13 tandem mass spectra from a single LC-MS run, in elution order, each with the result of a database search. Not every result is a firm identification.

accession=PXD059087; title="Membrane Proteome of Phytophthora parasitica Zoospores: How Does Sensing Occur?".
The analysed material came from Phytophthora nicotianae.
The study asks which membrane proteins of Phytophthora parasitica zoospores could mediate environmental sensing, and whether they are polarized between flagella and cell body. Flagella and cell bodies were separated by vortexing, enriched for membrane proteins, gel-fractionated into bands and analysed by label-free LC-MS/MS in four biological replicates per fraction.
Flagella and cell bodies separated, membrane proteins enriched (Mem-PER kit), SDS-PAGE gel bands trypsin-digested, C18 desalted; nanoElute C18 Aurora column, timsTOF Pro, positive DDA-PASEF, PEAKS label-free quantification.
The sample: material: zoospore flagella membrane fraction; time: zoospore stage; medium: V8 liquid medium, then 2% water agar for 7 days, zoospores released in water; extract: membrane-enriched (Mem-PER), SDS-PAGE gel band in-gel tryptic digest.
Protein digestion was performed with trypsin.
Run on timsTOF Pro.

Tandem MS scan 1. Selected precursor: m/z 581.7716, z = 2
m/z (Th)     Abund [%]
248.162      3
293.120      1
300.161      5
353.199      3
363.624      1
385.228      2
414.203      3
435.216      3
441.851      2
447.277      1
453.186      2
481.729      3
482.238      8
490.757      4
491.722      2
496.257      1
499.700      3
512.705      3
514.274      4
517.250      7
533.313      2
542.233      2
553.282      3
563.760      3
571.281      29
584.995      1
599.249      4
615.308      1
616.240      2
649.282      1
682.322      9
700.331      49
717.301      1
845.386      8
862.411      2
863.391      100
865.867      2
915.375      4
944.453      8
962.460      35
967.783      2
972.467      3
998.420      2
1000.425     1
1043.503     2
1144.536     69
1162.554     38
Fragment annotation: y2+ = 248.162, y5+ = 571.281, y6+ = 700.331, y7+ = 863.391, y8+ = 962.460, y8++ = 481.729, y9++ = 517.250, b3+ = 300.161, b6+ = 649.282, b8+ = 915.375, y4-H2O+ = 496.257, y5-H2O+ = 553.282, y6-H2O+ = 682.322, y7-H2O+ = 845.386, y8-H2O+ = 944.453, b9-H2O+ = 998.420
Leading candidate: EAVYEGQ[Deamidated]HTK
Match confidence: near certain, 98%
Intensity explained: 60% | Cleavages seen: 7 of 9 | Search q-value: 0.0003

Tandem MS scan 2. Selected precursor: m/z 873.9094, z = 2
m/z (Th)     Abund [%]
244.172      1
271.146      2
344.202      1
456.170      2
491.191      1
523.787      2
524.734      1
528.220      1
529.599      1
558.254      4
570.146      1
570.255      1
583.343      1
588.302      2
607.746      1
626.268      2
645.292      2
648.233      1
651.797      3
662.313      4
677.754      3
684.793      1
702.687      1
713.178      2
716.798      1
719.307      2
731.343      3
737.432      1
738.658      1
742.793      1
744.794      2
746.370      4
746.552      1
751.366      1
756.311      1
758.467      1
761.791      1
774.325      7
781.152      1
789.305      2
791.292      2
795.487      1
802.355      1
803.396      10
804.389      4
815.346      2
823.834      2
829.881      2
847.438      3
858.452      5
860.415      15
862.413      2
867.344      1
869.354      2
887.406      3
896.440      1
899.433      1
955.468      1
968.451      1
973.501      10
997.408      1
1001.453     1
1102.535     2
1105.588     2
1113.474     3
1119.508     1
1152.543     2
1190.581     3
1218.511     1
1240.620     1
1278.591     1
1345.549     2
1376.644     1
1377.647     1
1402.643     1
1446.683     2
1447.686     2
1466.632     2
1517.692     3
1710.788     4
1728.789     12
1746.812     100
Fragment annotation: y6+ = 588.302, y8+ = 746.370, y9+ = 803.396, y10+ = 860.415, y11+ = 973.501, y12+ = 1102.535, y16+ = 1446.683, y17+ = 1517.692, b7+ = 558.254, b8+ = 645.292, b9+ = 774.325, b10+ = 887.406, b12+ = 1001.453, y11-H2O+ = 955.468, b9-H2O+ = 756.311, p+ = 1746.812, y16+ M+1 = 1447.686
Leading candidate: GATAAGESELGGGTGADTPK
Match confidence: very likely, 90%
Intensity explained: 58% | Cleavages seen: 9 of 19 | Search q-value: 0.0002 | Cleavage: one end was not made by the enzyme

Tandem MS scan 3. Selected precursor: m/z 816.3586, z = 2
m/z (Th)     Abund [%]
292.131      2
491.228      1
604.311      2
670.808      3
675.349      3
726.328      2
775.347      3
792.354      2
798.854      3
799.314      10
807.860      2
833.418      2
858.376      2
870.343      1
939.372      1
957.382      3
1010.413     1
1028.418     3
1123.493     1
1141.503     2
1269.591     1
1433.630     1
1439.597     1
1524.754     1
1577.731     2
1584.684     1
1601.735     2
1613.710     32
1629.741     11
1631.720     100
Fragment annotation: y7+ = 799.314, y8+ = 870.343, y9+ = 957.382, y10+ = 1028.418, y11+ = 1141.503, y13++ = 670.808, b2+ = 292.131, b4+ = 491.228, b5+ = 604.311, b6+ = 675.349, b8+ = 833.418, y9-H2O+ = 939.372, y10-H2O+ = 1010.413, y11-H2O+ = 1123.493, y14-NH3++ = 726.328, p-NH3++ = 807.860, p+ = 1631.720
Leading candidate: YQAQLASAPEGSEEK plus an aluminium ion in place of three protons (+23.958 Da), site not determined
Match confidence: toss-up, 40%
Alternative assignments: another sequence or form [toss-up, 60%]

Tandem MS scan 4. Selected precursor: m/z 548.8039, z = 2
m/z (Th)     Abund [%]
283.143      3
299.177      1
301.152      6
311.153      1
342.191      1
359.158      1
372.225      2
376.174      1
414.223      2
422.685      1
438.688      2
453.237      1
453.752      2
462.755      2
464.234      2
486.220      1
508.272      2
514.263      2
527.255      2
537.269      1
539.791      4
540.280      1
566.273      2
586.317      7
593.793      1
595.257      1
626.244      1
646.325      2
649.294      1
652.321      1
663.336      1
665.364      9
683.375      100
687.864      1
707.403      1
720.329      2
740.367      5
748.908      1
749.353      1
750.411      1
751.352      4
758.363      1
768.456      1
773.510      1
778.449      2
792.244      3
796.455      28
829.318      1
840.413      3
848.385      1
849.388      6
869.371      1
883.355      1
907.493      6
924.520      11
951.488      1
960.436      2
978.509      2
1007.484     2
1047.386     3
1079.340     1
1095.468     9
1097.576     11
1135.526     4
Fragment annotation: y4+ = 372.225, y6+ = 586.317, y7+ = 683.375, y7++ = 342.191, y8+ = 796.455, y9+ = 924.520, b3+ = 301.152, y7-H2O+ = 665.364, y8-H2O+ = 778.449, y9-NH3+ = 907.493, y9-H2O++ = 453.752, b3-H2O+ = 283.143, internal PVDGPA = 537.269
Leading candidate: ATQLPVDGPAK
Match confidence: near certain, 99%
Intensity explained: 62% | Cleavages seen: 5 of 10 | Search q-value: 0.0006 | Cleavage: one end was not made by the enzyme

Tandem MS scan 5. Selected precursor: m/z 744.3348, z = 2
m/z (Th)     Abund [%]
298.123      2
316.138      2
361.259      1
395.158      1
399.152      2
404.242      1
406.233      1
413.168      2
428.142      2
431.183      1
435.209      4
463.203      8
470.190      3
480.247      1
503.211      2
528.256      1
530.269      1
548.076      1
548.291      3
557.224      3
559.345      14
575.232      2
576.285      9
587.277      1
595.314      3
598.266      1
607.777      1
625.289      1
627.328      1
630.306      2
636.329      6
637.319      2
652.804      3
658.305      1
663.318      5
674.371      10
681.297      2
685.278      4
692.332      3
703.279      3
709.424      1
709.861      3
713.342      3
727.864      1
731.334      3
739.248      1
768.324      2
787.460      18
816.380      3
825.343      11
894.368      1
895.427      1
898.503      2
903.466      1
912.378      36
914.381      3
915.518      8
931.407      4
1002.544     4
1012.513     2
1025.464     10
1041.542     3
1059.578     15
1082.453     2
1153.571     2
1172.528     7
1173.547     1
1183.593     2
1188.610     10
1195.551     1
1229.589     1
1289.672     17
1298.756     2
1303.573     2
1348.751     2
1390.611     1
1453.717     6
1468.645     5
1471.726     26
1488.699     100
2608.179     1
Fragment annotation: y4+ = 406.233, y6+ = 681.297, y7+ = 768.324, y8+ = 825.343, y8++ = 413.168, y9+ = 912.378, y10+ = 1025.464, y11+ = 1172.528, y12+ = 1303.573, y13+ = 1390.611, b3+ = 316.138, b4+ = 463.203, b5+ = 576.285, b6+ = 663.318, b10+ = 1082.453, y9-H2O+ = 894.368, b3-H2O+ = 298.123, a4+ = 435.209, a5+ = 548.291
Leading candidate: PSMFISGSC[Carbamidomethyl]DSTAK
Match confidence: near certain, 99%
Intensity explained: 25% | Cleavages seen: 9 of 13 | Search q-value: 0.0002 | Cleavage: one end was not made by the enzyme

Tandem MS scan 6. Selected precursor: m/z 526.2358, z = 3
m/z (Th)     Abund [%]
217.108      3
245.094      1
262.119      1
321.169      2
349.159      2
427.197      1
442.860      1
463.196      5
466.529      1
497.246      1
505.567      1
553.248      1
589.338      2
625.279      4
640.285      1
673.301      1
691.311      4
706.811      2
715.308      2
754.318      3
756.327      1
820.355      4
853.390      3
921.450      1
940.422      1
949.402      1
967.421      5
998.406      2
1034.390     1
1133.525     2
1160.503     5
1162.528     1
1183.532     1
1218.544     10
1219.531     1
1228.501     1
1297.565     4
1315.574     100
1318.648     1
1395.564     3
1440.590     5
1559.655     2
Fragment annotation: y4+ = 463.196, y6+ = 691.311, y7+ = 820.355, y8+ = 967.421, y11+ = 1218.544, y12+ = 1315.574, y13++ = 715.308, b2+ = 262.119, y6-H2O+ = 673.301, y8-H2O+ = 949.402, y12-H2O+ = 1297.565, y13-NH3++ = 706.811, b2-NH3+ = 245.094, b9-NH3+ = 998.406, b11-H2O+ = 1183.532, internal PGGHFQ[Deamidated] = 625.279
Leading candidate: FNPGGHFQ[Deamidated]EVSGYH
Match confidence: very likely, 90%
Intensity explained: 76% | Cleavages seen: 7 of 13 | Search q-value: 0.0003

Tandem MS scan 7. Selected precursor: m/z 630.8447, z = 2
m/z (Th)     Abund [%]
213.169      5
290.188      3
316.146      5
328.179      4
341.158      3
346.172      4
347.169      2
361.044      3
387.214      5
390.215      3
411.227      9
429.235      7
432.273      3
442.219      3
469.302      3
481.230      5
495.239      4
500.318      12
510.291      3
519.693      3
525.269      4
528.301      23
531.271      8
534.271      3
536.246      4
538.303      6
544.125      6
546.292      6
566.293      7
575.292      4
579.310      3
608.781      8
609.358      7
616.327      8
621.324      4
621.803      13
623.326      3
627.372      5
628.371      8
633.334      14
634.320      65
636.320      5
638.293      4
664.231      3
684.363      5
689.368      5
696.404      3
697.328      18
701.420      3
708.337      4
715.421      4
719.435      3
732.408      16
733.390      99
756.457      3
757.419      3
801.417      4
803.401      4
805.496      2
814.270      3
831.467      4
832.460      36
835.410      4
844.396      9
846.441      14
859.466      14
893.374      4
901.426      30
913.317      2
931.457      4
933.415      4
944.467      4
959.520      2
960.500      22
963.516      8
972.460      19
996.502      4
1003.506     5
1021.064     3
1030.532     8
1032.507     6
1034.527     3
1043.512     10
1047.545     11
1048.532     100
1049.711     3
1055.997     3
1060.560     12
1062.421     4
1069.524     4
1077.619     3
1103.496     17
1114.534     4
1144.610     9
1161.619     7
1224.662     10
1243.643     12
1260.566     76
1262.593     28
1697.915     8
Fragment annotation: y3+ = 347.169, y6+ = 634.320, y7+ = 733.390, y8+ = 832.460, y10+ = 1048.532, y11+ = 1161.619, b4+ = 429.235, b5+ = 528.301, b6+ = 627.372, y9-NH3+ = 944.467, y10-H2O+ = 1030.532, b4-H2O+ = 411.227, b5-H2O+ = 510.291, b6-H2O+ = 609.358, b7-H2O+ = 696.404, b11-NH3+ = 1069.524
Leading candidate: VISEVVSTVN[Deamidated]GR
Match confidence: very likely, 90%
Intensity explained: 37% | Cleavages seen: 6 of 11 | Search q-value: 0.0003

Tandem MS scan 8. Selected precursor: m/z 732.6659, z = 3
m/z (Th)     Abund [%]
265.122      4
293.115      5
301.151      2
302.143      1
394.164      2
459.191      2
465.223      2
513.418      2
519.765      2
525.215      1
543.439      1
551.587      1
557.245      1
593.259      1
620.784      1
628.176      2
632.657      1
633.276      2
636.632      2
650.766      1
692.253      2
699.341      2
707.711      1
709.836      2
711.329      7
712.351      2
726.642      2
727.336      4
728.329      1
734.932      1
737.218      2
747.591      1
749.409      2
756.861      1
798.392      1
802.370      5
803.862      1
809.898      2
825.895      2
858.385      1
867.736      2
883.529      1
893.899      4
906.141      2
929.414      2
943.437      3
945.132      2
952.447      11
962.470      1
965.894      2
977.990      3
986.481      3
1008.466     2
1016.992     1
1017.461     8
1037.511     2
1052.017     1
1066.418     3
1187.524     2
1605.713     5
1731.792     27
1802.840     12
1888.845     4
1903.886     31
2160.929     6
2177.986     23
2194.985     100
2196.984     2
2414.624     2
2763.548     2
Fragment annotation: y8++ = 519.765, y14++ = 802.370, y15+ = 1731.792, y16+ = 1802.840, y17+ = 1903.886, y17++ = 952.447, b2+ = 293.115, b3+ = 394.164, b5+ = 593.259, y17-H2O++ = 943.437, y18-NH3++ = 1008.466, a2+ = 265.122, internal TAQ = 301.151
Leading candidate: YETAQNN[Deamidated]GAAHFLEHM[Oxidation]AFK
Match confidence: toss-up, 45%
Alternative assignments: YETAQN[Deamidated]NGAAHFLEHM[Oxidation]AFK [long shot, 10%]; another sequence or form [toss-up, 45%]

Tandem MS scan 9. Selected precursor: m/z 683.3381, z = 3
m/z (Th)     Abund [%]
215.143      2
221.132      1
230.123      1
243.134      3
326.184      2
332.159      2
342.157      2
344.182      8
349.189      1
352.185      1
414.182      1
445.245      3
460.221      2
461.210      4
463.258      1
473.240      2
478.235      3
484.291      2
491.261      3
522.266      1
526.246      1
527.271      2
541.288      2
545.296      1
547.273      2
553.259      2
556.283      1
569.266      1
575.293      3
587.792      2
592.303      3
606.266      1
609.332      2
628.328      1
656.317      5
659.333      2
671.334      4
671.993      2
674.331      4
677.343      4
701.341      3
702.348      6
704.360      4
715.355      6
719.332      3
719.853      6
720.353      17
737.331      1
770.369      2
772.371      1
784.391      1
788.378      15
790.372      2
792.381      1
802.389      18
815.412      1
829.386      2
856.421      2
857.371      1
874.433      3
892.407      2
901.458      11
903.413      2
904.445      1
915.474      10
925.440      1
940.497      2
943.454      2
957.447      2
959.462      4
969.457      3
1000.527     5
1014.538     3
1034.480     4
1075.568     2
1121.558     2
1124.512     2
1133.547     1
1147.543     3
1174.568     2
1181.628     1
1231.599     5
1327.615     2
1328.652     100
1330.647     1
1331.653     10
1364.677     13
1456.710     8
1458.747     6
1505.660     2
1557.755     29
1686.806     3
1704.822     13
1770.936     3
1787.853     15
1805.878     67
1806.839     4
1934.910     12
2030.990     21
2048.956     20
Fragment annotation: y4+ = 484.291, y6+ = 715.355, y7+ = 802.389, y8+ = 915.474, y9+ = 1014.538, y10+ = 1174.568, y10++ = 587.792, y11+ = 1231.599, y12+ = 1328.652, y13+ = 1456.710, y14+ = 1557.755, y15+ = 1704.822, y16+ = 1805.878, y17+ = 1934.910, b2+ = 243.134, b3+ = 344.182, b5+ = 592.303, b6+ = 720.353, b8+ = 874.433, b9+ = 1034.480, b10+ = 1133.547, y7-H2O+ = 784.391, y12-NH3++ = 656.317, y13-H2O++ = 719.853, y14-H2O++ = 770.369, y15-H2O+ = 1686.806, y16-H2O+ = 1787.853, y17-NH3++ = 959.462, b4-H2O+ = 473.240, b6-H2O+ = 702.348, b8-H2O+ = 856.421, a2+ = 215.143, p-H2O+++ = 677.343, internal PGC[Carbamidomethyl]V = 414.182, internal C[Carbamidomethyl]VIS = 460.221
Leading candidate: LETFTQPGC[Carbamidomethyl]VISGC[Propionamide]HTVK
Match confidence: likely, 75%
Alternative assignments: another sequence or form [long shot, 25%]

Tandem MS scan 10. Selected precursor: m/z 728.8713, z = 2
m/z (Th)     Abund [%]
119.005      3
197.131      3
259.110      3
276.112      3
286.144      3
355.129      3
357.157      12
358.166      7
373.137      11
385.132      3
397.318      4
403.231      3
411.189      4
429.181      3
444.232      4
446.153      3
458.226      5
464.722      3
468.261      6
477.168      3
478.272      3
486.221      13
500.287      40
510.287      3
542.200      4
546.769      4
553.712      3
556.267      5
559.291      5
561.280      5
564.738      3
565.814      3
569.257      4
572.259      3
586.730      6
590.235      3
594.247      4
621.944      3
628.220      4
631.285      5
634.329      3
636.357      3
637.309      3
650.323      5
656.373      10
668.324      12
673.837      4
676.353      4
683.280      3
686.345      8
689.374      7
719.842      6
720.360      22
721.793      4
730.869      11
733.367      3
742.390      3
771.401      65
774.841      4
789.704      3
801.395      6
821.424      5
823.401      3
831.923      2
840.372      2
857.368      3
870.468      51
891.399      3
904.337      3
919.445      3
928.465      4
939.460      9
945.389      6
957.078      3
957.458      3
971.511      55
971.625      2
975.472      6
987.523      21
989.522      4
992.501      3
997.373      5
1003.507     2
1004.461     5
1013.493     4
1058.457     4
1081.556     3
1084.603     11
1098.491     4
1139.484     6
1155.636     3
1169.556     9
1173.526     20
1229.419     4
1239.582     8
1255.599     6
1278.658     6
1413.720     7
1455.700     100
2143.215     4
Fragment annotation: y3+ = 403.231, y4+ = 500.287, y6+ = 656.373, y7+ = 771.401, y8+ = 870.468, y9+ = 971.511, y10+ = 1084.603, y11+ = 1155.636, b4+ = 373.137, b5+ = 486.221, b7+ = 686.345, b10+ = 957.458, y12-NH3++ = 634.329, b4-H2O+ = 355.129, b6-H2O+ = 569.257, b7-H2O+ = 668.324, b9-H2O+ = 840.372, a5+ = 458.226, p-NH3++ = 720.360, internal VP = 197.131
Leading candidate: GDQ[Deamidated]ALTVDGVPVER
Match confidence: near certain, 98%
Intensity explained: 41% | Cleavages seen: 8 of 13 | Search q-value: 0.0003

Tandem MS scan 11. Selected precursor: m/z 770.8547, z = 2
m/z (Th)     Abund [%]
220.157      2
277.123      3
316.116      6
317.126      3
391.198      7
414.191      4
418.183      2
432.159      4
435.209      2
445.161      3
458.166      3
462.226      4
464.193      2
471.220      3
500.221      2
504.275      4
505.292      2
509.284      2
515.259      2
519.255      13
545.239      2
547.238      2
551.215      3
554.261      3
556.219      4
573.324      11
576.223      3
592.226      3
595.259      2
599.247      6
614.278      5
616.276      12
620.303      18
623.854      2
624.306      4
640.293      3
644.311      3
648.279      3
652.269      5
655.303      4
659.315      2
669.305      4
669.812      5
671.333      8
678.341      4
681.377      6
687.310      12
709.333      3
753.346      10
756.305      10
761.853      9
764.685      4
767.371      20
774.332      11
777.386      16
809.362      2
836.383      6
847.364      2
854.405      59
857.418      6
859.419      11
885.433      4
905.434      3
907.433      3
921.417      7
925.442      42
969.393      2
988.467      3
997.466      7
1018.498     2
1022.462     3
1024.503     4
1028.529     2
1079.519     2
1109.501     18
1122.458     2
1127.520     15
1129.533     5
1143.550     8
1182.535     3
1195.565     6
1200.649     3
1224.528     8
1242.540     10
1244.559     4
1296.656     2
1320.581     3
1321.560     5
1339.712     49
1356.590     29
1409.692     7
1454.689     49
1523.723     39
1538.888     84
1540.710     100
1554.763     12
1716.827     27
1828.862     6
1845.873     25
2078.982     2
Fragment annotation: y3+ = 391.198, y5+ = 519.255, y6+ = 620.303, y7+ = 767.371, y8+ = 854.405, y9+ = 925.442, y10+ = 1127.520, y11+ = 1242.540, y12+ = 1356.590, b5+ = 616.276, b6+ = 687.310, b8+ = 921.417, b9+ = 1022.462, y8-H2O+ = 836.383, y9-H2O+ = 907.433, y10-H2O+ = 1109.501, y11-H2O+ = 1224.528, b5-NH3+ = 599.247, b6-H2O+ = 669.305, a6+ = 659.315, p-H2O++ = 761.853, p+ = 1540.710, internal LNDW[Oxidation] = 545.239
Leading candidate: ALNDW[Oxidation]ASFTGATDR
Match confidence: very likely, 90%
Intensity explained: 41% | Cleavages seen: 9 of 13 | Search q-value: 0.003

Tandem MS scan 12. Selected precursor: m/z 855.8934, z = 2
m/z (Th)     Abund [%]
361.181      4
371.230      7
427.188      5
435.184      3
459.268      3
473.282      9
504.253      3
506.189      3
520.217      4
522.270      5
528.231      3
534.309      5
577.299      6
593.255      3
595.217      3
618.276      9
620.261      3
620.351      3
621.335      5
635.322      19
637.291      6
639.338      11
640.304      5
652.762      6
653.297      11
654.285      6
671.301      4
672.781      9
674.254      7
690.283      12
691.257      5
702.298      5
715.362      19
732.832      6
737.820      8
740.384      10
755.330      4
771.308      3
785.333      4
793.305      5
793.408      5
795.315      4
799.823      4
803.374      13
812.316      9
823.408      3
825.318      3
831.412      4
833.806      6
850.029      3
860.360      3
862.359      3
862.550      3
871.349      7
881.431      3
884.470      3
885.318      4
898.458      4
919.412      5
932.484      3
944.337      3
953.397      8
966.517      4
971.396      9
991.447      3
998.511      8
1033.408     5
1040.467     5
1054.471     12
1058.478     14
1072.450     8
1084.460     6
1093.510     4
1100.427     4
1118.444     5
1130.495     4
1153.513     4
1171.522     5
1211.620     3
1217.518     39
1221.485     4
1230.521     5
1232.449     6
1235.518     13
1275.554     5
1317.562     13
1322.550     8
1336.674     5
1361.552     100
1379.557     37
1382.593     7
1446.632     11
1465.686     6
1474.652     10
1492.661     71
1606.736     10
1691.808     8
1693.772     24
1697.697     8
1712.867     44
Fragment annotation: y6+ = 639.338, y7+ = 740.384, y9+ = 898.458, y10+ = 1058.478, b6+ = 653.297, b9+ = 971.396, b10+ = 1072.450, b11+ = 1235.518, b12+ = 1322.550, b13+ = 1379.557, b14+ = 1492.661, y4-H2O+ = 371.230, y6-H2O+ = 621.335, y8-H2O+ = 823.408, y10-H2O+ = 1040.467, y11-H2O+ = 1171.522, b5-H2O+ = 504.253, b7-H2O+ = 795.315, b9-H2O+ = 953.397, b11-H2O+ = 1217.518, b13-H2O+ = 1361.552, b14-H2O+ = 1474.652
Leading candidate: YVTASMC[Carbamidomethyl]GTTYSGLLS
Match confidence: near certain, 99%
Intensity explained: 43% | Cleavages seen: 8 of 15 | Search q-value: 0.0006 | Cleavage: one end was not made by the enzyme

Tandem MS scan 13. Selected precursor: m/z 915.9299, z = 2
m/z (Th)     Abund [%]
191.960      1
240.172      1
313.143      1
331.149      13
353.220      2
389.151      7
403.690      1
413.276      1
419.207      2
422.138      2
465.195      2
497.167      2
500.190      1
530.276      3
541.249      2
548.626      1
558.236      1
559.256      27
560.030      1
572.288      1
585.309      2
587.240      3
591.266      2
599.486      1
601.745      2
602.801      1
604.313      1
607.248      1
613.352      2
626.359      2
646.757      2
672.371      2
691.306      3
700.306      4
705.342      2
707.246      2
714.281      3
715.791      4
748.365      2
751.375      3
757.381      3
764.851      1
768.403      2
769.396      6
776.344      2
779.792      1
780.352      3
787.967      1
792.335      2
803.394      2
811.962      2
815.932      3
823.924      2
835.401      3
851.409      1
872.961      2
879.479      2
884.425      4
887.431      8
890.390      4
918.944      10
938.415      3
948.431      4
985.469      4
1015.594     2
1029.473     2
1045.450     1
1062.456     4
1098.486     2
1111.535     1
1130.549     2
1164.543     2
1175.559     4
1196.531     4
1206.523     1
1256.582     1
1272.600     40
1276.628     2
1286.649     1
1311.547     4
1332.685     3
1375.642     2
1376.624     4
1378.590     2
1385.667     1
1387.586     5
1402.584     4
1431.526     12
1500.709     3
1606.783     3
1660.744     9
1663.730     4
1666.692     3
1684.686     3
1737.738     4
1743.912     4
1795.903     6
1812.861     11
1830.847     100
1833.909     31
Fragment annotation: y8+ = 1062.456, y9+ = 1175.559, y10+ = 1272.600, y12+ = 1500.709, y13+ = 1660.744, y14++ = 887.431, b3+ = 331.149, b5+ = 559.256, b7+ = 769.396, b8+ = 884.425, b9+ = 985.469, y8-NH3+ = 1045.450, b5-H2O+ = 541.249, b7-H2O+ = 751.375, p+ = 1830.847, internal C[Carbamidomethyl]LD = 389.151
Leading candidate: GIC[Carbamidomethyl]LDPIDTFNQYM[Oxidation]K
Match confidence: near certain, 99%
Intensity explained: 49% | Cleavages seen: 8 of 14 | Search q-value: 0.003 | Cleavage: one end was not made by the enzyme